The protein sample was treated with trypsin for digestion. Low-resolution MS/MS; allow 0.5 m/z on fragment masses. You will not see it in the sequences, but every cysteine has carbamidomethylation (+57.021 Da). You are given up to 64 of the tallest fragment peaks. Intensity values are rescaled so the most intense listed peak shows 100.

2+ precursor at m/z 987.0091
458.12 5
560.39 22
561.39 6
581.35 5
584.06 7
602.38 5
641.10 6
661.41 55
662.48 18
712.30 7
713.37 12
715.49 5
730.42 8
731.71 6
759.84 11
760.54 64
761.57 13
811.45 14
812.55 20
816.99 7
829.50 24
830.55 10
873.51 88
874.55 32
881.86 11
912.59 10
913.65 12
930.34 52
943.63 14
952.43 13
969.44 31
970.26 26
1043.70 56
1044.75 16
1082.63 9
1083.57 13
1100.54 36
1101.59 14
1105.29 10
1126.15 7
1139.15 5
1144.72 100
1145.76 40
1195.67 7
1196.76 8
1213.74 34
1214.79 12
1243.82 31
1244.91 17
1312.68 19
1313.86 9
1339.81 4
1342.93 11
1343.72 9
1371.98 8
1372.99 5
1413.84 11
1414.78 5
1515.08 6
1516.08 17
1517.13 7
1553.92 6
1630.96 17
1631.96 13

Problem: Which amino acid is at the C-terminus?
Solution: Arginine (R).

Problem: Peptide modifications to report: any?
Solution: No.

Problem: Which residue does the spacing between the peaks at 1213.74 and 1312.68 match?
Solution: Subtraction gives 98.94, which matches the residue mass of valine (V) (99.07).

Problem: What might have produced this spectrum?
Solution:
* NPMDGSQVTGIIVTGTINR | 99%

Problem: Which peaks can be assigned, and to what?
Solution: 458.12 is b4, 560.39 is y5, 561.39 is y5 iso1, 602.38 is b6, 661.41 is y6, 662.48 is y6 iso1, 712.30 is b7-H2O, 713.37 is b7-NH3, 730.42 is b7, 760.54 is y7, 761.57 is y7 iso1, 811.45 is b8-H2O, 829.50 is b8, 830.55 is b8 iso1, 873.51 is y8, 874.55 is y8 iso1, 881.86 is y17²⁺, 930.34 is y18²⁺ or b9, 969.44 is b10-H2O, 1043.70 is y10, 1044.75 is y10 iso1, 1082.63 is b11-H2O, 1083.57 is b11-NH3, 1100.54 is b11, 1101.59 is b11 iso1, 1144.72 is y11, 1145.76 is y11 iso1, 1195.67 is b12-H2O, 1213.74 is b12, 1214.79 is b12 iso1, 1243.82 is y12, 1244.91 is y12 iso1, 1312.68 is b13, 1313.86 is b13 iso1, 1371.98 is y13, 1372.99 is y13 iso1, 1413.84 is b14, 1414.78 is b14 iso1, 1516.08 is y15, 1517.13 is y15 iso1, 1553.92 is b16-H2O, 1630.96 is y16, 1631.96 is y16 iso1